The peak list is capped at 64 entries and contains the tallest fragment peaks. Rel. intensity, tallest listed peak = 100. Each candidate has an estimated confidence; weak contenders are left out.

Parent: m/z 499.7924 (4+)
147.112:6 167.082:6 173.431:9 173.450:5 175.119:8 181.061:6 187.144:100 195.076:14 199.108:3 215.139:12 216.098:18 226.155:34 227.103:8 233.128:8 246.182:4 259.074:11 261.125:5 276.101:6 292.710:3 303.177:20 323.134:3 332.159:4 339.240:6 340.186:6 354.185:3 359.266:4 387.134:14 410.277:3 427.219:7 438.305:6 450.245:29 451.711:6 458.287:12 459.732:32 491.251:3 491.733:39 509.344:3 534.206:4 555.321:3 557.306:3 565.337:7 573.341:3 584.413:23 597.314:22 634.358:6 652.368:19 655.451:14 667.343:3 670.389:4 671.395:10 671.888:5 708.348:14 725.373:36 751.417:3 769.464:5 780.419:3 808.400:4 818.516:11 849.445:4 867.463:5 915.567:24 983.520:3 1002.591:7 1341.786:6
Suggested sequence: TISQPKPELSPYAPKIVK 99%
Mods: none | Precursor mass error: +0.0 ppm | Source protein: Polyribonucleotide nucleotidyltransferase (pnp, Q18BI4) | Residues: 542-559 | Observed mass: 1995.140 Da
Matched peaks: {"y1": 147.112, "y2": 246.182, "y3": 359.266, "y5": 584.413, "y5^2": 292.710, "y6": 655.451, "y7": 818.516, "y8": 915.567, "y8^2": 458.287, "y9": 1002.591, "y12": 1341.786, "y12^2": 671.395, "b2": 215.139, "a2": 187.144, "internal PYA": 332.159, "internal PKI": 339.240, "internal PEL": 340.186, "internal APKI": 410.277, "internal PELS": 427.219, "internal PKIV": 438.305, "internal PYAPK": 557.306, "internal PKPEL": 565.337, "internal PKPELS": 652.368, "internal PYAPKI": 670.389}

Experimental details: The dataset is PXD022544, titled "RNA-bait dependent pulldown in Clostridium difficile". The biological source of the sample is Clostridioides difficile 630. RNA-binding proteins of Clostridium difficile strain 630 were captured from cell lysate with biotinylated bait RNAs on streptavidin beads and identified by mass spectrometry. Sample conditions: strain: 630; material: cell lysate; extract: RNA-bait pull-down eluate (streptavidin beads). Protease: trypsin. Mass spectrometer: Orbitrap Fusion. Fragmentation method: HCD.